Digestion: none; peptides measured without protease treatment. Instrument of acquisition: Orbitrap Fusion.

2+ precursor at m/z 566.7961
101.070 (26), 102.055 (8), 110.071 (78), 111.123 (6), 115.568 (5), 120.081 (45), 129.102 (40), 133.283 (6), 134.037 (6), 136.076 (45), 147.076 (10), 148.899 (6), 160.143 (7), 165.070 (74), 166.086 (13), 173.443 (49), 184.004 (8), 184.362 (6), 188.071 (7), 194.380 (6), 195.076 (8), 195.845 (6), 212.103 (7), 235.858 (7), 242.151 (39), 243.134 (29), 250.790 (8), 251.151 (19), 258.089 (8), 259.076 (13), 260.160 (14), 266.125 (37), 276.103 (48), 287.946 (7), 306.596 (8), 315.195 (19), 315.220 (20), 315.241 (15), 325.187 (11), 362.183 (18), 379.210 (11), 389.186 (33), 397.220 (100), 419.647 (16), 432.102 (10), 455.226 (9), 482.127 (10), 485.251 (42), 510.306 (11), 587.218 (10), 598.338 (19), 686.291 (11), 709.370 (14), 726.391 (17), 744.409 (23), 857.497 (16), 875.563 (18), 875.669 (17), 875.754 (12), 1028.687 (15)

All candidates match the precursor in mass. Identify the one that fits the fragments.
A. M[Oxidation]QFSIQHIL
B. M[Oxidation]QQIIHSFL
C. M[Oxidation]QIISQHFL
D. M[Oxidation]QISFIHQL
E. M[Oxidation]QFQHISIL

M[Oxidation]QISFIHQL, option D.

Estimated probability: 0.99
Matched peaks:
m/z 101.070: immonium Q
m/z 110.071: immonium H
m/z 120.081: immonium F
m/z 212.103: b(2)-CH4SO
m/z 242.151: y(2)-H2O
m/z 243.134: y(2)-NH3
m/z 258.089: b(2)-H2O
m/z 259.076: b(2)-NH3
m/z 260.160: y(2)
m/z 276.103: b(2)
m/z 325.187: b(3)-CH4SO
m/z 379.210: y(3)-H2O
m/z 389.186: b(3)
m/z 397.220: y(3)
m/z 485.251: int. SFIH
m/z 510.306: y(4)
m/z 726.391: y(6)-H2O
m/z 744.409: y(6)
m/z 857.497: y(7)